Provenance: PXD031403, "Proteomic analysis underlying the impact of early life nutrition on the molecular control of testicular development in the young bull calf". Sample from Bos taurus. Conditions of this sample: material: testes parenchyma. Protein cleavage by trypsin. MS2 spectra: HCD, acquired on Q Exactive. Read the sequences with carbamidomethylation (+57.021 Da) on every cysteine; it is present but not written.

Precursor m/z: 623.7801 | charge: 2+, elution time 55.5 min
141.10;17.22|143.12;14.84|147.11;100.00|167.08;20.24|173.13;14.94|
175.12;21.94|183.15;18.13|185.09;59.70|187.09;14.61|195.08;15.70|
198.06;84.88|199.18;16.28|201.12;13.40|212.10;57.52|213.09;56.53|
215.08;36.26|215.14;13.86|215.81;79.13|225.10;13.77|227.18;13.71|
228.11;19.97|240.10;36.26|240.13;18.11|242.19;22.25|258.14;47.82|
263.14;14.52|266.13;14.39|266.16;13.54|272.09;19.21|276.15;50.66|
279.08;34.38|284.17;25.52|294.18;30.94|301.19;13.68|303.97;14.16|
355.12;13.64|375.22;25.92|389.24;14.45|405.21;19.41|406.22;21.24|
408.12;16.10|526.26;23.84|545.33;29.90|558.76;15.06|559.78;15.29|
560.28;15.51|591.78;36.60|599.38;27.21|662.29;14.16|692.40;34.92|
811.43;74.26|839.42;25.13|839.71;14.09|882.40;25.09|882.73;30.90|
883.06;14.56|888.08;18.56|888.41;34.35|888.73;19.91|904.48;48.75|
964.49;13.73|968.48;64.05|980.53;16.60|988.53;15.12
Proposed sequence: M[Oxidation]MEM[Oxidation]FGLVEK
Chance of being right: 65%
Other possibilities: MM[Oxidation]EM[Oxidation]FGLVEK (confidence 35%)
The peaks do not settle the modification site.
Taxon: Bos taurus | Measured neutral mass: 1245.546 Da
Peak labels for the first candidate:
147.11 → y1
215.08 → b2-CH4SO
258.14 → y2-H2O
276.15 → y2
279.08 → b2
375.22 → y3
408.12 → b3
545.33 → y5
591.78 → precursor-CH4SO(2+)
692.40 → y6
839.42 → y7
904.48 → y8-CH4SO
968.48 → y8